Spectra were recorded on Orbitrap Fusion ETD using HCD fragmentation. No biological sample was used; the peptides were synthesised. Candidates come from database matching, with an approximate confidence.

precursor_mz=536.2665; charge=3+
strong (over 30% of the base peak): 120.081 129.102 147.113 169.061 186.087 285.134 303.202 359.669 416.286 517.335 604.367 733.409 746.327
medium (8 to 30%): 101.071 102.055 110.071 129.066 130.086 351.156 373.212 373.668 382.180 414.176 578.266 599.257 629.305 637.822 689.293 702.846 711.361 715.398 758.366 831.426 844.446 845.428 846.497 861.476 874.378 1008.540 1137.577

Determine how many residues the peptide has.
A total of 14 residues.

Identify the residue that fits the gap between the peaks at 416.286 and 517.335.
Observed difference: 101.049. Matching residue: threonine (T). Residue mass: 101.048.

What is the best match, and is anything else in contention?
GQFHEFQESTIGVK (0.99)

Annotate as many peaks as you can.
604.367 (y6+), 733.409 (y7+), 303.202 (y3+), 129.102 (y1-H2O+), 120.081 (immonium F), 285.134 (internal-FH), 186.087 (b2+), 147.113 (y1+), 169.061 (b2-NH3+), 517.335 (y5+), 416.286 (y4+), 746.327 (b6+), 711.361 (y12++), 702.846 (y12-NH3++), 414.176 (internal-FHE), 874.378 (b7+), 599.257 (b5+), 715.398 (y7-H2O+), 844.446 (y8-NH3+), 1137.577 (y10+), 102.055 (immonium E), 637.822 (y11++), 373.668 (b6++), 110.071 (immonium H), 101.071 (immonium Q), 629.305 (y11-NH3++), 861.476 (y8+), 130.086 (y1-NH3+), 1008.540 (y9+)

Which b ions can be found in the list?
b2, b5, b6 and b7.

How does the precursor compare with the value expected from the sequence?
Using the theoretical m/z of 536.2669, one obtains an error of -0.7 ppm.

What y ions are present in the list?
y1, y3, y4, y5, y6, y7, y8, y9, y10, y11 and y12.